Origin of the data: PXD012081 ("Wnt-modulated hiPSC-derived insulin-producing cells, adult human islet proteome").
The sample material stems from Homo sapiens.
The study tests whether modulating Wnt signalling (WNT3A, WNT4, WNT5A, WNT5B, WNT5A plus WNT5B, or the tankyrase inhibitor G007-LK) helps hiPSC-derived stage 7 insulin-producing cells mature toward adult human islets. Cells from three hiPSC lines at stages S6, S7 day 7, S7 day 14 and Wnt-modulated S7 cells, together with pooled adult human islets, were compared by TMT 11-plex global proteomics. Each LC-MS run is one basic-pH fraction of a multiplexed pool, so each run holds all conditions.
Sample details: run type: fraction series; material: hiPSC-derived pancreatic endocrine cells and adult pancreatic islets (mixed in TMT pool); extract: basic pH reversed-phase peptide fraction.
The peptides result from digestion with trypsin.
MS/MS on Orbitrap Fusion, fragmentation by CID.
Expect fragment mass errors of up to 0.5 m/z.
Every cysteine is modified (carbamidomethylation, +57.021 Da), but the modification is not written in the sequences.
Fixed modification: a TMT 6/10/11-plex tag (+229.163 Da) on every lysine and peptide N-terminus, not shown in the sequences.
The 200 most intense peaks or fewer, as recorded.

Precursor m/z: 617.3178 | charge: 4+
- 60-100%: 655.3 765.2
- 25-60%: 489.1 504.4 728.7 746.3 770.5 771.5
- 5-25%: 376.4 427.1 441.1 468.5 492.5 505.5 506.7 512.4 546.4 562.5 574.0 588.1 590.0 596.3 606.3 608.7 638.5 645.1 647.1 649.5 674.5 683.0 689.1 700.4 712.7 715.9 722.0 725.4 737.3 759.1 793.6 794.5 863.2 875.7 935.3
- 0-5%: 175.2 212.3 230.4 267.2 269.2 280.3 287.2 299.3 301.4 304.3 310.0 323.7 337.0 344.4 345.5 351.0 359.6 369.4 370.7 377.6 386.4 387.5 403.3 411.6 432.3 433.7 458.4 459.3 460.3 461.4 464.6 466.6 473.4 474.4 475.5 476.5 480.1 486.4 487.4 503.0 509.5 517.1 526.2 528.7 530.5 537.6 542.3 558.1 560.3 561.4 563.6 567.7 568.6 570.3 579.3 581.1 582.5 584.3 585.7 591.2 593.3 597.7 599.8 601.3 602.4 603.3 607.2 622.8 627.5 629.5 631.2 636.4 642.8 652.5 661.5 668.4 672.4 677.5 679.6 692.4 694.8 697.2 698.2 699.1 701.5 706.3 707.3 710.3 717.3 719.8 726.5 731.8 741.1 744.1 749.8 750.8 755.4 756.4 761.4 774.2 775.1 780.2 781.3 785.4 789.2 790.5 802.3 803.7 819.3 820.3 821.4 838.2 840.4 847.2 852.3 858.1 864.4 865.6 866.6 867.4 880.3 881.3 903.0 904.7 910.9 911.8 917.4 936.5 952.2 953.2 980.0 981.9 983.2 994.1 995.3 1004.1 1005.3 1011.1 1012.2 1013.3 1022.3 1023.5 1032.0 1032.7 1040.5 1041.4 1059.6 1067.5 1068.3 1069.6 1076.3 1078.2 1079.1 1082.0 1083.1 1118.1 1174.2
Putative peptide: RPYAYMYNSDKDTVER
Reliability: 99%
Modified residues: only the fixed ones
Calculated mass: 2465.2415 Da
Error: +0.2 ppm
Explained intensity: 46%
From protein: Kinesin-like protein KIF1A (KIF1A, Q12756)
Species: Homo sapiens
Neutral mass: 2465.242 Da
Peak labels: b1 (386.4); b1 iso1 (387.5); b5++ (441.1); y6++ (489.1); y4 (504.4); y4 iso1 (505.5); b6++ (506.7); b7++ (588.1); b8++ (645.1); y9++ (647.1); b12+++ (655.3); b4-NH3 (700.4); b4-NH3 iso1 (701.5); b4 (717.3); b14+++ (722.0); y10++ (728.7); b10++ (746.3); b15+++ (765.2); y12++ (875.7); y13++ (910.9)